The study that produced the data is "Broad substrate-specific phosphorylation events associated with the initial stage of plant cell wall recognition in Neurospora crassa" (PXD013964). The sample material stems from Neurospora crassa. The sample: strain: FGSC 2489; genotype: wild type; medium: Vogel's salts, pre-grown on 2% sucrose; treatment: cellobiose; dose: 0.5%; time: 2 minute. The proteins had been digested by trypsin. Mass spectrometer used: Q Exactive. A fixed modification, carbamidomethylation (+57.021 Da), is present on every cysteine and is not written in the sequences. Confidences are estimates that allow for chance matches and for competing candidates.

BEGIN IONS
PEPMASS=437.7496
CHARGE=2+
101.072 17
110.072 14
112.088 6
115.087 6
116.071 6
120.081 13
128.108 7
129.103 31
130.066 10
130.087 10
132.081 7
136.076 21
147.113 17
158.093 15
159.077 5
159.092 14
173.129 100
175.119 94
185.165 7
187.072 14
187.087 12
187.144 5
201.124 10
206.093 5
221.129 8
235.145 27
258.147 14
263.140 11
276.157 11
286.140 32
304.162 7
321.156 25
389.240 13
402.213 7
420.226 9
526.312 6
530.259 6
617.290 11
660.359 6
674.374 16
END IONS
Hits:
1. TVDAVIEK (prob. 99%)
PTMs: none; Elemental formula: C38H67N9O14; Error: +4.5 ppm; Neutral mass: 873.485 Da; Order taken from the database: T1-V2, D3-V5
Fragment assignments:
m/z 129.103: y1-H2O
m/z 130.087: y1-NH3
m/z 147.113: y1
m/z 173.129: a2
m/z 201.124: b2
m/z 258.147: y2-H2O
m/z 276.157: y2
m/z 286.140: internal VDA
m/z 389.240: y3
m/z 674.374: y6